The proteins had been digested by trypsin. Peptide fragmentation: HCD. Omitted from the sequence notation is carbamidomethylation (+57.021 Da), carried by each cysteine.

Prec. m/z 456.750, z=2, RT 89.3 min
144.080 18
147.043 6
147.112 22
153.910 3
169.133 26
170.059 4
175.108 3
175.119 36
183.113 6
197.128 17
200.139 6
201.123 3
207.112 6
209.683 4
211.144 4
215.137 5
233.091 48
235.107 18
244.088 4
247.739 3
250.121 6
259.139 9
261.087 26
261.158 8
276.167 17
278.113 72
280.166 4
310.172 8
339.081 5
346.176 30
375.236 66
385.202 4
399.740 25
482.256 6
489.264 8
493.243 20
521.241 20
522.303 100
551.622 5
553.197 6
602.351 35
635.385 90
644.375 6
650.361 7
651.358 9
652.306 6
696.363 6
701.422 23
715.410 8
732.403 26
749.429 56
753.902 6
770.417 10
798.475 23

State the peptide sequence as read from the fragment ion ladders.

A precursor at m/z 456.750 with charge 2+ means a neutral mass of 911.485 Da.

y ladder, read from the C-terminal end, beginning with water plus a proton (19.018):
y1 175.119: +156.101 = R
y2 276.167: +101.048 = T
y3 375.236: +99.069 = V
y4 522.303: +147.067 = F
y5 635.385: +113.082 = L/I
y6 749.429: +114.044 = N
Last y -> MH+ (whole peptide): 163.06 = Y

The matched peptide is YNLFVTR, calculated mass 911.487 Da. Telling L from I takes more than these masses.

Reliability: 99%
Peaks accounted for:
y1 175.119
y2 276.167
y3 375.236
y4 522.303
y5 635.385
y6 749.429
b2 278.113
y2-NH3 259.139
y6-NH3 732.403
b2-NH3 261.087
b4-NH3 521.241
a2 250.121
internal VT-H2O 183.113
internal VT 201.123
internal LF 261.158
Likely co-fragmented peptide: IPVLGDVAK [z=2] - y1 147.112, b2 211.144, y5 489.264, y6 602.351, y7 701.422, y8 798.475